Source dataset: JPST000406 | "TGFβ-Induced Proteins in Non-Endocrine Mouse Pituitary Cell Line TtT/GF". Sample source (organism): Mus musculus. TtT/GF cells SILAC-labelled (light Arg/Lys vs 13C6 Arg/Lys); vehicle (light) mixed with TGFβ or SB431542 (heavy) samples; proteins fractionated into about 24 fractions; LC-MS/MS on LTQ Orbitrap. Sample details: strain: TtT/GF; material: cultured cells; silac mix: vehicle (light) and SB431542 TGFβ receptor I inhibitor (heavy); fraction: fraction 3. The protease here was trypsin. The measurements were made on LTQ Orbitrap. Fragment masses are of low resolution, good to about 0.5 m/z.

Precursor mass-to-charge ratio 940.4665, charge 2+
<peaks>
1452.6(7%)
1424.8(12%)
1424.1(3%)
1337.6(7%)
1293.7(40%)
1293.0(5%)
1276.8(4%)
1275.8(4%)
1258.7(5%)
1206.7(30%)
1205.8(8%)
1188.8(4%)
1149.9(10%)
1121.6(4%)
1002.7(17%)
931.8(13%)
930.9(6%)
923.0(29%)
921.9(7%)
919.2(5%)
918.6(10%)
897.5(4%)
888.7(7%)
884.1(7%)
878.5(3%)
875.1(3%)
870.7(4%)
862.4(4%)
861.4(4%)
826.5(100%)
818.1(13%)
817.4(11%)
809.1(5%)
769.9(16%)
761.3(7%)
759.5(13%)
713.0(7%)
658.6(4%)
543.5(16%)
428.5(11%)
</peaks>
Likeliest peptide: IDINMSGFNETDDLK(+6.02)R(+6.02)
Certainty: 0.99
Elemental formula: C66[13C]12H126N22O29S; Calculated mass: 1878.9184 Da; Mass error: +0.0 ppm; Intensity explained: 76%; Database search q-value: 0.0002; Protein match: Plastin-3 (Pls3, Q99K51); Residues: 321-336; Species: Mus musculus; Neutral mass: 1878.918 Da
Annotation: {"y14++": 826.5, "y11": 1293.7, "y10": 1206.7, "y8": 1002.7, "y13++": 769.9, "y4": 543.5, "y6": 759.5, "precursor-H2O++": 931.8, "y12": 1424.8, "y3": 428.5, "y14-H2O++": 817.4, "y9": 1149.9, "y15++": 884.1, "y12++": 713.0, "b12": 1337.6, "y7": 888.7, "b13": 1452.6, "y5": 658.6, "y11-NH3": 1276.8, "y11-H2O": 1275.8, "y7-H2O": 870.7, "b10": 1121.6, "y10-H2O": 1188.8, "b8-NH3": 861.4, "y15-H2O++": 875.1, "b8": 878.5}